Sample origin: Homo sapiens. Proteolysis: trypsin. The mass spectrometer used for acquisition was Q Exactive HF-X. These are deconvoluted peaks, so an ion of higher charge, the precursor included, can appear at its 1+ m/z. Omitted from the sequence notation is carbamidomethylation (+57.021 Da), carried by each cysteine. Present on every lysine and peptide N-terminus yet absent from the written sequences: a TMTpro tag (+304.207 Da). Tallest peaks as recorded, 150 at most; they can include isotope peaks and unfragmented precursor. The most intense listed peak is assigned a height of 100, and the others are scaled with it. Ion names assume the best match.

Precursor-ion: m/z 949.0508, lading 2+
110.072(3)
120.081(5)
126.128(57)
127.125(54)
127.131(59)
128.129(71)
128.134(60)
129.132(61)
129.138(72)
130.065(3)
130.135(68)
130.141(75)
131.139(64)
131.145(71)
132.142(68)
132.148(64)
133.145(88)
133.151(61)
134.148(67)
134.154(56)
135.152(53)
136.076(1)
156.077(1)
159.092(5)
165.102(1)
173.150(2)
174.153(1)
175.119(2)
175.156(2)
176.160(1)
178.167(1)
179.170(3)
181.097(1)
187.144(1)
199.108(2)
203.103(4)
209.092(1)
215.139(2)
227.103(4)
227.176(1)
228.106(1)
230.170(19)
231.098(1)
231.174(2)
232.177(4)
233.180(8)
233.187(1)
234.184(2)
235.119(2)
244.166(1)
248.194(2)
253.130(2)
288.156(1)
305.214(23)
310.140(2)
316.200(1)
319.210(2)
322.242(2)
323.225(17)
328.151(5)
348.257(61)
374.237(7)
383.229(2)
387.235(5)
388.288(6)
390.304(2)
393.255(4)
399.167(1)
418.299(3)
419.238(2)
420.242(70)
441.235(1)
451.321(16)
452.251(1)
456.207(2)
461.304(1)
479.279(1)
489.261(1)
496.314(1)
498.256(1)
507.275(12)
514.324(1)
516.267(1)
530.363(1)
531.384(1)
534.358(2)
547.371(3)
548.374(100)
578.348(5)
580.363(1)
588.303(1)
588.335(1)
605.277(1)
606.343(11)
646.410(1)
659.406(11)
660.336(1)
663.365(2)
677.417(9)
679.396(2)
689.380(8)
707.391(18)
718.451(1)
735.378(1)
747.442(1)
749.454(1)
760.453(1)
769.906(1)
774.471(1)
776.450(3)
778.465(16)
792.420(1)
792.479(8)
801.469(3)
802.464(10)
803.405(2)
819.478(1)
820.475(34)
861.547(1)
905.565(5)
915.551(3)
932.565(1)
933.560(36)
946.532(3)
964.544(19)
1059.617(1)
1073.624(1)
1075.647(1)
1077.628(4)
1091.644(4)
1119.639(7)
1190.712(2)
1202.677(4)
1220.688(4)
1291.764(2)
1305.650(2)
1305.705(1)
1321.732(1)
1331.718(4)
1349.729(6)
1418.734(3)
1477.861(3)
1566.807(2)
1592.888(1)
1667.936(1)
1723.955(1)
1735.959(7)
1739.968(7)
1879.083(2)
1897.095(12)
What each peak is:
451.321 y1 +K
548.374 y2 +P
677.417 y3 +E
778.465 y4 +T
964.544 y5 +W
1077.628 y6 +I
1190.712 y7 +L
1291.764 y8 +T
1477.861 y10 +SV
420.242 b1 +N[+0.9840]
507.275 b2 +S
606.343 b3 +V
707.391 b4 +T
820.475 b5 +L
933.560 b6 +I
1119.639 b7 +W
1220.688 b8 +T
1349.729 b9 +E
530.363 y2-H2O
659.406 y3-H2O
760.453 y4-H2O
946.532 y5-H2O
1059.617 y6-H2O
489.261 b2-H2O
588.335 b3-H2O
689.380 b4-H2O
802.464 b5-H2O
915.551 b6-H2O
1202.677 b8-H2O
1331.718 b9-H2O
479.279 a2
578.348 a3
679.396 a4
792.479 a5
905.565 a6
1091.644 a7
1321.732 a9
1897.095 p
187.144 internal-TL-CO
199.108 internal-EP-CO
203.103 internal-TE-CO
209.092 internal-EP-H2O
215.139 internal-TL
227.103 internal-EP
227.176 internal-LI
231.098 internal-TE
288.156 internal-SVT
310.140 internal-TEP-H2O
328.151 internal-TEP
159.092 imm W
305.214 cleaved tag
126.128 reporter
127.125 reporter
127.131 reporter
128.129 reporter
128.134 reporter
129.132 reporter
129.138 reporter
130.135 reporter
130.141 reporter
131.139 reporter
131.145 reporter
132.142 reporter
132.148 reporter
133.145 reporter
133.151 reporter
134.148 reporter
134.154 reporter
135.152 reporter
228.106 internal-EP iso1
Candidate: N[+0.9840]SVTLIWTEPK [confident]
Modified residues: deamidation on N1; Mass error: +0.9 ppm; Share of listed intensity explained: 87%; Cleavages seen: 10 of 10; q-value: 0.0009; Organism: Homo sapiens; Neutral mass: 1896.087 Da; Stretches of unproven order: none